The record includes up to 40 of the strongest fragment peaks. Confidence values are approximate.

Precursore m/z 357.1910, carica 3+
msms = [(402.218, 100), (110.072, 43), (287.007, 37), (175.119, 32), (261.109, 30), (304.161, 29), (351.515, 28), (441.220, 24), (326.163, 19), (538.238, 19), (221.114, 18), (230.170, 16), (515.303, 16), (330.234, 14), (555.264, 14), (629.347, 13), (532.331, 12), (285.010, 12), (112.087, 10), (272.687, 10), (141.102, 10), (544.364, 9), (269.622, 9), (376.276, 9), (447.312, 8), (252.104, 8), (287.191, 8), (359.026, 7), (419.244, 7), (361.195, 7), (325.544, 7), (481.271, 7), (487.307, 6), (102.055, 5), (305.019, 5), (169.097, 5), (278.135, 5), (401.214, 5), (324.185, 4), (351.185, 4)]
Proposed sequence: (+229.16)-GDINHER [99%]
Molecular formula: C41[13C]4H73N14[15N]O15
Explained intensity: 66%
Bonds covered: 6 of 6
Protein match: Sodium/potassium-transporting ATPase subunit beta-1 (Atp1b1, P14094)
Taxon: Mus musculus
Residues the ladder does not order: none
Fragment assignments: 175.119 y1; 304.161 y2; 441.220 y3; 221.114 y3++; 555.264 y4; 278.135 y4++; 287.191 b1; 402.218 b2; 515.303 b3; 629.347 b4; 538.238 y4-NH3; 269.622 y4-NH3++; 326.163 y5-NH3++; 487.307 a3; 351.185 prec-H2O+++; 351.515 prec-NH3+++; 102.055 imm. E; 110.072 imm. H; 112.087 imm. R-NH3; 230.170 cleaved tag

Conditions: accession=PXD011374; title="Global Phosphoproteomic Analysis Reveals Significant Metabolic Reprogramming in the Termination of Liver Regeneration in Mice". Sampled organism(s): Mus musculus. Sample conditions: material: liver; extract: phosphopeptides (IMAC enrichment). Digestion: trypsin. The spectra come from Q Exactive Plus, and fragmentation was by HCD.